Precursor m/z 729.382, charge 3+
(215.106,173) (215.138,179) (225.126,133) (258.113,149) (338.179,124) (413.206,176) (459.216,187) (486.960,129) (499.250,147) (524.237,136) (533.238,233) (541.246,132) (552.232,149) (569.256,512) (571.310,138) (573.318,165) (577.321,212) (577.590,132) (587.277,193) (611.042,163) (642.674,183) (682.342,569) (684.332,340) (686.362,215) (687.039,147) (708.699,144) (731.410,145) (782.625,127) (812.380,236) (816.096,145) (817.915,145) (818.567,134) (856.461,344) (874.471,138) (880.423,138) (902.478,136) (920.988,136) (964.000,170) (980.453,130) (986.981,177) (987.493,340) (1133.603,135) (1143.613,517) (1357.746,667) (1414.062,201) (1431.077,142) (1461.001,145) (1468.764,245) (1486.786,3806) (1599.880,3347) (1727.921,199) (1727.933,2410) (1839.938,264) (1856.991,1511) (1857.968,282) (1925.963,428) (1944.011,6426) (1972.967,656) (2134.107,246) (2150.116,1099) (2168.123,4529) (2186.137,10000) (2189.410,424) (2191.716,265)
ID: unknown
Observed mass: 2185.124 Da

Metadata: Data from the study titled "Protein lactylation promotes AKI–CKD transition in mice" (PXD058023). The sample analysed here came from Mus musculus. Recorded for this sample: material: kidney. Proteins were digested with trypsin. Data were collected on timsTOF Pro. Fragment m/z values are singly charged equivalents where a charge could be assigned, and as recorded otherwise.